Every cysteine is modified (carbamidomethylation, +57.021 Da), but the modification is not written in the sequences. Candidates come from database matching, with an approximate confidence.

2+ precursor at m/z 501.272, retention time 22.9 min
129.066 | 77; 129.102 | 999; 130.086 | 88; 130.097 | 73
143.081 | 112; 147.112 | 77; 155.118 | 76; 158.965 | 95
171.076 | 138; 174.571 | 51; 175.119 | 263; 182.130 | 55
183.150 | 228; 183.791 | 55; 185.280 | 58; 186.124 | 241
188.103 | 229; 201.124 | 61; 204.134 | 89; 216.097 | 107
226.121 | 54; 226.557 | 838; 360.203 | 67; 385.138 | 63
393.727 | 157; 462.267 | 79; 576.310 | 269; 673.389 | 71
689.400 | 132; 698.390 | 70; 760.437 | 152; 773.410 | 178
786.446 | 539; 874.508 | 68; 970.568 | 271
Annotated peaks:
175.119  y1+
188.103  a2+
216.097  b2+
393.727  y7++
462.267  y4+
576.310  y5+
689.400  y6+
786.446  y7+
Likeliest peptide: NTPLNVTSR [almost certain]
Elemental formula: C41H72N14O15
Monoisotopic mass: 1000.5302 Da
Cleavages seen: 5 of 8
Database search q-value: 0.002

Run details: The origin of the sample is Fomitopsis pinicola. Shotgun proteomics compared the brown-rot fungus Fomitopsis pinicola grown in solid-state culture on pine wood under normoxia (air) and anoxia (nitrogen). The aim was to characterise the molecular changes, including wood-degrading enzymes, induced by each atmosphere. Proteins were subjected to digestion with trypsin. MS/MS acquired on Orbitrap Exploris 480.